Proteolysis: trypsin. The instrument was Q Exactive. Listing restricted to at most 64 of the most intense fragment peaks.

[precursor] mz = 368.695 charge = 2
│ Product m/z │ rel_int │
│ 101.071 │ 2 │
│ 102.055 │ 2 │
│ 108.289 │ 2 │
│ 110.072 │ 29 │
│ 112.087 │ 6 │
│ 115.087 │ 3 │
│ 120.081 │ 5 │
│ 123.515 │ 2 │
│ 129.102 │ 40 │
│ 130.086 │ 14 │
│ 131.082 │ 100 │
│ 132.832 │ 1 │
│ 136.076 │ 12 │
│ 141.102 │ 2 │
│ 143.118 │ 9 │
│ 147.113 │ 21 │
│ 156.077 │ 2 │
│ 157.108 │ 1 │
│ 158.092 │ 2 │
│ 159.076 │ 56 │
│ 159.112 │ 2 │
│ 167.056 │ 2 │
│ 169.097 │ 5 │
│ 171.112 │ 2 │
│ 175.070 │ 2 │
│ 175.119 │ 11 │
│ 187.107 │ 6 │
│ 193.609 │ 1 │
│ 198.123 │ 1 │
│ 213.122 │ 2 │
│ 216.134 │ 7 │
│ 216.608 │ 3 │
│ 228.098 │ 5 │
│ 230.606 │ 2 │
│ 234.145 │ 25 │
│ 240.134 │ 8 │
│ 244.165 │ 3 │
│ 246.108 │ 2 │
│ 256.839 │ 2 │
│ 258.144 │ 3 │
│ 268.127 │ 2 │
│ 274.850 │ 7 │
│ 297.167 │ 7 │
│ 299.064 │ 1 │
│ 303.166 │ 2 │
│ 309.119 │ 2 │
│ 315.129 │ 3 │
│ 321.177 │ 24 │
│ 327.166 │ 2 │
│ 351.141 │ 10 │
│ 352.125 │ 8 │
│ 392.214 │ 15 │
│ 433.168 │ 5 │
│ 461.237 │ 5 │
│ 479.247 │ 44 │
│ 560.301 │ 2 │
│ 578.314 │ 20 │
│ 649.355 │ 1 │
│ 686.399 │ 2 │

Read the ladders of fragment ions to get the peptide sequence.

Precursor (2+) at m/z 368.695: neutral mass 735.375 Da.

y fragments, read from the C-terminus, starting with one water and one proton (19.018):
y1 147.113: +128.095 = K
y2 234.145: +87.032 = S
y3 321.177: +87.032 = S
y4 392.214: +71.037 = A
y5 479.247: +87.033 = S
y6 578.314: +99.067 = V
y7 649.355: +71.041 = A
Beyond the last y ion, up to the whole peptide (MH+): 87.03 = S

b ions read from the N-terminal end; the starting point is a proton (1.007):
b2 159.076: +158.069 = maybe A + S, or G + T; order not shown
b3 258.144: +99.068 = V

Matched to SAVSASSK, 735.376 Da calc.

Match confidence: 0.99
Peak annotations: 147.113 is y_1; 234.145 is y_2; 321.177 is y_3; 392.214 is y_4; 479.247 is y_5; 578.314 is y_6; 649.355 is y_7; 159.076 is b_2; 258.144 is b_3; 129.102 is y_1-H2O; 130.086 is y_1-NH3; 216.134 is y_2-H2O; 303.166 is y_3-H2O; 461.237 is y_5-H2O; 560.301 is y_6-H2O; 240.134 is b_3-H2O; 327.166 is b_4-H2O; 131.082 is a_2; 143.118 is internal AV-CO; 159.112 is internal VS-CO; 169.097 is internal VS-H2O; 171.112 is internal AV; 175.070 is internal SS; 187.107 is internal VS; 228.098 is internal SAS-H2O; 246.108 is internal SAS